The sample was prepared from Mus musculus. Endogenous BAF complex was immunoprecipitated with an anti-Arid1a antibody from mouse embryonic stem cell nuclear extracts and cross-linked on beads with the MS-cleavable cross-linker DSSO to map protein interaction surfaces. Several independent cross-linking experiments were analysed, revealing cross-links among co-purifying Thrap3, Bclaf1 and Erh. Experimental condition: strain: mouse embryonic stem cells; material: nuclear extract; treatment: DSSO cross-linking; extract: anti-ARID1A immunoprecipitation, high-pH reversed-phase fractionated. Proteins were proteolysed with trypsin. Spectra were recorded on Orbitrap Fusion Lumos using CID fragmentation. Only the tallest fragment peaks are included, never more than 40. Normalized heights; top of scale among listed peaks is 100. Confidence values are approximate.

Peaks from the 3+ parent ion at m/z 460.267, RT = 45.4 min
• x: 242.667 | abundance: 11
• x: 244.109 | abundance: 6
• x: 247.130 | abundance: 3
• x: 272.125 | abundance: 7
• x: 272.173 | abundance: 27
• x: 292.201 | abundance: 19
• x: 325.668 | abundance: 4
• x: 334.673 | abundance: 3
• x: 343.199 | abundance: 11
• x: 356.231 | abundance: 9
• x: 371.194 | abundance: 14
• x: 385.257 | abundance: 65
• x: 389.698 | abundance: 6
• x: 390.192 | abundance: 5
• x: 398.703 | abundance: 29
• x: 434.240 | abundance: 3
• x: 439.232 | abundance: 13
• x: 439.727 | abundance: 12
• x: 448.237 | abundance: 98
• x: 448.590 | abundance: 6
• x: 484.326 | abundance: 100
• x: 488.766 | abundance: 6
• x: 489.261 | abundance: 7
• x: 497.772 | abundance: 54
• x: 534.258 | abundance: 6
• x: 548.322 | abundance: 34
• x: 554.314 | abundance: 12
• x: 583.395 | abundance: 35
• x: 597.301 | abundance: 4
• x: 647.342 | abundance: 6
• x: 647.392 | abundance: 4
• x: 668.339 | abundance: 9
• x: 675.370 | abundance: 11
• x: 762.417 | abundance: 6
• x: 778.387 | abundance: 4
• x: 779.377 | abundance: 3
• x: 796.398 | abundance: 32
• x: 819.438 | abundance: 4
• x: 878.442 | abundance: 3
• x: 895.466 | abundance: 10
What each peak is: {"y4²⁺": 242.667, "y2": 272.173, "y5²⁺": 292.201, "y6²⁺": 356.231, "y3": 385.257, "y4": 484.326, "y5": 583.395, "b6": 597.301, "b7": 668.339, "b8-H2O": 778.387, "b8-NH3": 779.377, "b8": 796.398, "b9-NH3": 878.442, "b9": 895.466}
ID: QPVQGSAQVVIPR [99%]
Mods: none; Chemical formula: C60H103N19O18; Monoisotopic mass: 1377.7728 Da; Backbone bonds with an ion: 6 of 12; Protein match: Protein Shroom2 (Shroom2, A2ALU4); Residues: 502-514; Residues whose order the peaks leave open: Q1-S6, P12-R13